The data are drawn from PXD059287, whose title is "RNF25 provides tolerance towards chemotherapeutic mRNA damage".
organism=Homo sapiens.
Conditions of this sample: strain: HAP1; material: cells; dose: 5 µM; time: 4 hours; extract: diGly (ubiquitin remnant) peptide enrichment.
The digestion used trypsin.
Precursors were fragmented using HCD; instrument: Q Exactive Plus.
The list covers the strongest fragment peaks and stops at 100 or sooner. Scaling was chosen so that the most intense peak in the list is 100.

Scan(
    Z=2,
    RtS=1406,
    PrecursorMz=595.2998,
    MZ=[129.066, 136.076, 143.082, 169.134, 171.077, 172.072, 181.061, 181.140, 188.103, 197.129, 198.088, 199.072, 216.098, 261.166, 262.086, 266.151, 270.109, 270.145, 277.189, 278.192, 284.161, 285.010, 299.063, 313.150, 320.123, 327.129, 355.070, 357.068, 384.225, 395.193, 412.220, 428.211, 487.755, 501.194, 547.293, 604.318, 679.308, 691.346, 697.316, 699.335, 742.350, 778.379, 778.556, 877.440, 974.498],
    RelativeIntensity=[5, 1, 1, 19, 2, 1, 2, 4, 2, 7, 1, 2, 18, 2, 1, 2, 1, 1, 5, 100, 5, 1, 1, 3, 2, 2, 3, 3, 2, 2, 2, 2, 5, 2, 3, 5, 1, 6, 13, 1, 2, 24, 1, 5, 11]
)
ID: TNPVSSGPGDPR(+6.02) - 0.99
Modifications: a heavy SILAC label on R12 | Error: +1.7 ppm | Bonds covered: 8 of 11 | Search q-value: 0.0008 | Protein match: G protein-regulated inducer of neurite outgrowth 1 (GPRIN1, Q7Z2K8) | Position in protein: 487-498 | Measured neutral mass: 1188.585 Da
Interpreted peaks:
mz,ion
181.140,y1
278.192,y2
547.293,y5
604.318,y6
691.346,y7
778.379,y8
877.440,y9
974.498,y10
487.755,y10²⁺
216.098,b2
313.150,b3
412.220,b4
261.166,y2-NH3
198.088,b2-H2O
199.072,b2-NH3
395.193,b4-NH3
188.103,a2
384.225,a4
169.134,int(PV-CO)
197.129,int(PV)
266.151,int(PVS-H2O)
270.109,int(PGD)
284.161,int(PVS)
327.129,int(GPGD)
428.211,int(PVSSG)